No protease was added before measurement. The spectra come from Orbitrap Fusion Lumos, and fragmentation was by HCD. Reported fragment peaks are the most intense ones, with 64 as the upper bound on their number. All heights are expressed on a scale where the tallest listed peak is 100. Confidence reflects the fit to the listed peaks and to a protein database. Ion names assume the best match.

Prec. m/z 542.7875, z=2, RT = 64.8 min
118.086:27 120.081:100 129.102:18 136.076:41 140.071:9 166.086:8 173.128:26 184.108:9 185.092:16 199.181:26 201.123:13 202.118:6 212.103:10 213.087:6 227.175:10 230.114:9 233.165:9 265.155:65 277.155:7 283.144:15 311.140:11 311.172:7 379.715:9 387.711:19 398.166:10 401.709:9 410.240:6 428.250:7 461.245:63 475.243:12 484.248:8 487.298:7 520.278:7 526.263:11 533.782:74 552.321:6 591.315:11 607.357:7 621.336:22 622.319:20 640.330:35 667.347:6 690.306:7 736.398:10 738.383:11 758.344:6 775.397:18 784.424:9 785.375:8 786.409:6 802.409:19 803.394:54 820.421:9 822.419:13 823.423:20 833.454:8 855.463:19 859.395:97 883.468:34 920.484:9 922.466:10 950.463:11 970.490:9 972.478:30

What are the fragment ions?
imm F at 120.081, parent-H2O++ at 533.782, y2 at 265.155, b7-NH3 at 803.394, imm Y at 136.076, b6-NH3 at 640.330, y1 at 118.086, b7-H2O at 802.409, y7 at 855.463, b3-H2O at 283.144, b8-H2O++ at 475.243, internal YF at 311.140, b5-H2O at 526.263, b8-NH3 at 950.463, b4-H2O at 398.166, b2-H2O at 212.103, b7-H2O++ at 401.709, b2 at 230.114, b7 at 820.421, y6 at 784.424, b8++ at 484.248, internal ADKL at 428.250, internal DKLY at 520.278, internal LY at 277.155, a2 at 202.118, b2-NH3 at 213.087, internal KLYF at 552.321

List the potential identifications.
QTADKLYFV
Certainty: confident
Looks chimeric with: ILTERGYSF (2+, m/z 543.29): y1 at 166.086, b2 at 227.175, y6 at 758.344, b7 at 833.454, y7 at 859.395, b8 at 920.484, y8 at 972.478